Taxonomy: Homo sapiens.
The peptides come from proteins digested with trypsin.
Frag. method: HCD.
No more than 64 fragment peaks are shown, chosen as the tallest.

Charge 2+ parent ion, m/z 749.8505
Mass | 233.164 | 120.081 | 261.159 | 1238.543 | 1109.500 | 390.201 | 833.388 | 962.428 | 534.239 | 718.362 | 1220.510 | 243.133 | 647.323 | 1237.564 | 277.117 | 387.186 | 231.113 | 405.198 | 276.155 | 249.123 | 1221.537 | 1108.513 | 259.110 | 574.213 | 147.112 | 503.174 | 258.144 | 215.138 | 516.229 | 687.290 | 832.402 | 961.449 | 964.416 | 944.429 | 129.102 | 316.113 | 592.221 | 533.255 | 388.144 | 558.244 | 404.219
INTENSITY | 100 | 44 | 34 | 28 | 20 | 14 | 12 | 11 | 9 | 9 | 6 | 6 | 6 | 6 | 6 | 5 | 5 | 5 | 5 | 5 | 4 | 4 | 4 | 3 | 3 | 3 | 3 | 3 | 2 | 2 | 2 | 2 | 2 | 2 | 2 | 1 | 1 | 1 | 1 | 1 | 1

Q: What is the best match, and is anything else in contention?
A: FIEFEDALEQ[Deamidated]EK
Conf.: 0.99

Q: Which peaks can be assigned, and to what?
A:
ion	m/z
imm(F)	120.081
y1-H2O	129.102
y1	147.112
internal IE-CO	215.138
a2	233.164
internal IE	243.133
internal EF-CO	249.123
y2-H2O	258.144
b2	261.159
y2	276.155
internal EF	277.117
internal EDA	316.113
y3-H2O	387.186
b3	390.201
y3	405.198
y4-H2O	516.229
y4	534.239
y5	647.323
y6	718.362
y7	833.388
y8	962.428
y9	1109.500
y10	1238.543

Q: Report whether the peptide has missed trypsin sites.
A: Zero missed sites.

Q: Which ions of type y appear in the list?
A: y1, y2, y3, y4, y5, y6, y7, y8, y9 and y10.

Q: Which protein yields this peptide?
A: C-Jun-amino-terminal kinase-interacting protein 3 (MAPK8IP3, Q9UPT6), residues 108 to 119.

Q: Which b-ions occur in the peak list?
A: b2 and b3.